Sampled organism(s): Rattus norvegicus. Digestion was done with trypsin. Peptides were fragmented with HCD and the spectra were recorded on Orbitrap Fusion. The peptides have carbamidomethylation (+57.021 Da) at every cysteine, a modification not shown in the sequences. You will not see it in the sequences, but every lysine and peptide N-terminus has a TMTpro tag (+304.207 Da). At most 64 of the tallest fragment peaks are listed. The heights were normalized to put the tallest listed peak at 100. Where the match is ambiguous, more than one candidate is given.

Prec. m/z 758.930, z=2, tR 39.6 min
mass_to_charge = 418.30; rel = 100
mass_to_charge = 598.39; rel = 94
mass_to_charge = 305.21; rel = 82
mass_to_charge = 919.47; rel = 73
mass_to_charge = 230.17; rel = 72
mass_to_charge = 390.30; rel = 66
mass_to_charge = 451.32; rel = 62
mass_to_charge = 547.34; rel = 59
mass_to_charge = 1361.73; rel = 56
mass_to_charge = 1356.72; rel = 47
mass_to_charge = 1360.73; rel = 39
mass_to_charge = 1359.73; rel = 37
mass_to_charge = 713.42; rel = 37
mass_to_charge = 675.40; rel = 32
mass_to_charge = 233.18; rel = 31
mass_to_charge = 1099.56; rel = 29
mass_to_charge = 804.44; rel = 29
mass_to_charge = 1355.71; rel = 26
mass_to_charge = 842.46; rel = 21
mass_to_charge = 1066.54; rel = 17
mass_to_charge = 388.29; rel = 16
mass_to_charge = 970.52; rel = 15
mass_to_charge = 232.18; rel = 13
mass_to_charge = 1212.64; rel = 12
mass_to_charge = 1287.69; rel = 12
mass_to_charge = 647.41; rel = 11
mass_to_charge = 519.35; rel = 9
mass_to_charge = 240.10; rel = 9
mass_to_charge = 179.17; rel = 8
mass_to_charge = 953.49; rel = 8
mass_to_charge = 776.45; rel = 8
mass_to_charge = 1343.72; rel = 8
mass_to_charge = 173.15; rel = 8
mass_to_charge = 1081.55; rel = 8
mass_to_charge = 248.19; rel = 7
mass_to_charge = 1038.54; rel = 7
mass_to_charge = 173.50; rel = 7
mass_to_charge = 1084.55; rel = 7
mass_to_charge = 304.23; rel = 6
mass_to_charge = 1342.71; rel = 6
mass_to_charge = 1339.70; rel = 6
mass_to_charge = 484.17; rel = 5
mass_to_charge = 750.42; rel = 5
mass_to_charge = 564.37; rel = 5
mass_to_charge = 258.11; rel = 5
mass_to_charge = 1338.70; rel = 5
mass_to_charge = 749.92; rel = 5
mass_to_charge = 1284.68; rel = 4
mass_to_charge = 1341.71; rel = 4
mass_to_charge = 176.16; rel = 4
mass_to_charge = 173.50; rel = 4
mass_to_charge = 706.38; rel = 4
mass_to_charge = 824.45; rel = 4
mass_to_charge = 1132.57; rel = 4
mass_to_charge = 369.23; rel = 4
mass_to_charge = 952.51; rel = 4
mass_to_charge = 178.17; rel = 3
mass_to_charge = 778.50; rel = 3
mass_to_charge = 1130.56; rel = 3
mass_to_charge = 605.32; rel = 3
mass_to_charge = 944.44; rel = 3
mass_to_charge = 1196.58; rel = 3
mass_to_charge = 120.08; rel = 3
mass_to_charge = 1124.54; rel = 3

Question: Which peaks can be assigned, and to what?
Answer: y1 +K = 451.32 | y2 +F = 598.39 | y3 +D = 713.42 | y4 +E = 842.46 | y5 +Q = 970.52 | y6 +E = 1099.56 | b1 +I = 418.30 | b2 +E = 547.34 | b3 +Q = 675.40 | b4 +E = 804.44 | b5 +D = 919.47 | b6 +F = 1066.54 | y4-H2O = 824.45 | y5-H2O = 952.51 | y5-NH3 = 953.49 | y6-H2O = 1081.55 | a1 = 390.30 | a2 = 519.35 | a3 = 647.41 | a4 = 776.45 | a6 = 1038.54 | precursor-H2O++ = 749.92 | precursor-NH3++ = 750.42 | int(EQ-H2O) = 240.10 | int(EQ) = 258.11 | imm. F = 120.08 | intact tag = 305.21

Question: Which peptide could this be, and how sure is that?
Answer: IEQEDFK
Chance of being right: 0.99
Lower-ranked matches: none found